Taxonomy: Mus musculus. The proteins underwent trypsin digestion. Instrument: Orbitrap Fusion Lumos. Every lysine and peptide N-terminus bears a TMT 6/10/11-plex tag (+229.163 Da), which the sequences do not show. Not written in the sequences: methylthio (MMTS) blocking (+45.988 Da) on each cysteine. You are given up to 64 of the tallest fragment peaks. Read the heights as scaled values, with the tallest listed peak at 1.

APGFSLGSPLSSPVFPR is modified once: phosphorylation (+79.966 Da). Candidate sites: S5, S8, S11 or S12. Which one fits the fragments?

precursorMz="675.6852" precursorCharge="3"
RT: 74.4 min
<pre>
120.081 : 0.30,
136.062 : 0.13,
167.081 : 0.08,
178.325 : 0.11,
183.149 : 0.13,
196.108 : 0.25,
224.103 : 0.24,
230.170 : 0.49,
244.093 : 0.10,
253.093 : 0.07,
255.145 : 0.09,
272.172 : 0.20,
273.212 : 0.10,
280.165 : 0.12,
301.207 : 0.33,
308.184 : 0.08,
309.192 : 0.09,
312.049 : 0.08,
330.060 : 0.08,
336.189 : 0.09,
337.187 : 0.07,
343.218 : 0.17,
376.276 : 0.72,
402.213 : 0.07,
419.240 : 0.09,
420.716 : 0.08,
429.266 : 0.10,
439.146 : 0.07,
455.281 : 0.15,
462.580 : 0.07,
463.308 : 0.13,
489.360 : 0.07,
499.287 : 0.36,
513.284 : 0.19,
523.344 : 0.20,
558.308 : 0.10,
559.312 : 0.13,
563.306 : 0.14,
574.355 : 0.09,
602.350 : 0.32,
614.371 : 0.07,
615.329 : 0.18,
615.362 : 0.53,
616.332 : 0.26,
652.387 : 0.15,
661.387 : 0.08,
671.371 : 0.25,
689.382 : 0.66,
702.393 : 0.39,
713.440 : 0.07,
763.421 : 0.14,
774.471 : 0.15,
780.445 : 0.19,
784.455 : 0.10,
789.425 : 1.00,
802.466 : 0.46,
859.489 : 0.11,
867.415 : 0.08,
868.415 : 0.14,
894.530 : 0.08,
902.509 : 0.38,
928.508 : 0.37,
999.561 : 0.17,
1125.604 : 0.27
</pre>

S8 bears the modification, and the peptide is APGFSLGS(ph)PLSSPVFPR. Putting the modification on S8 matches b(5) at 689.382, b(6) at 802.466 and b(7) at 859.489; putting it on S5 does not. Evidence: y(7) at 789.425, y(8) at 902.509 and y(9) at 999.561. Fits S8. Does not fit S11. The site that agrees with y(6) at 702.393, y(7) at 789.425 and y(8) at 902.509 is S8 and not S12.

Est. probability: 99%
Explained peaks: 272.172 y(2) +PR, 419.240 y(3) +F, 615.362 y(5) +PV, 308.184 y(5)^2, 702.393 y(6) +S, 789.425 y(7) +S, 902.509 y(8) +L, 999.561 y(9) +P, 301.207 b(1) +A, 455.281 b(3) +PG, 602.350 b(4) +F, 689.382 b(5) +S, 802.466 b(6) +L, 859.489 b(7) +G, 255.145 y(2)-17, 402.213 y(3)-17, 1125.604 y(11)-98, 563.306 y(11)-98^2, 671.371 b(5)-18, 784.455 b(6)-18, 928.508 b(8)-98, 273.212 a(1), 574.355 a(4), 661.387 a(5), 774.471 a(6), 120.081 immonium F, 230.170 intact tag